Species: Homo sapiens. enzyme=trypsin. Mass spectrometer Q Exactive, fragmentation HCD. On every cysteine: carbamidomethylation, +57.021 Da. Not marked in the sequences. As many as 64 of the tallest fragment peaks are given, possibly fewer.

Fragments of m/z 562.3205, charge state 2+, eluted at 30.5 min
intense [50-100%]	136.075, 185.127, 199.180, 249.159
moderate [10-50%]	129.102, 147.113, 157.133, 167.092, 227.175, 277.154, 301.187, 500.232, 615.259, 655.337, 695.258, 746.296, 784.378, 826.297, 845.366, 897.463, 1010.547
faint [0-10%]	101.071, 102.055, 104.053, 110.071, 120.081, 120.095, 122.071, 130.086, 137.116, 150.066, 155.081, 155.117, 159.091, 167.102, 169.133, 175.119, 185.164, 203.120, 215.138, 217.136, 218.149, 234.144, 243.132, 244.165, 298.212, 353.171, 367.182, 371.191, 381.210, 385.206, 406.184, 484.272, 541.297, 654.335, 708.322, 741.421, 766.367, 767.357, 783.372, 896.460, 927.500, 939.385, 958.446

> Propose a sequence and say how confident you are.
- ILIENGVAER(+10) | 99%

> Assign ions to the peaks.
mz,ion
102.06,imm(E)
185.13,y1
199.18,a2
227.18,b2
385.21,y3
484.27,y4
541.30,y5
655.34,y6
766.37,y7-H2O
767.36,y7-NH3
784.38,y7
897.46,y8
1010.55,y9

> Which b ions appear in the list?
b2.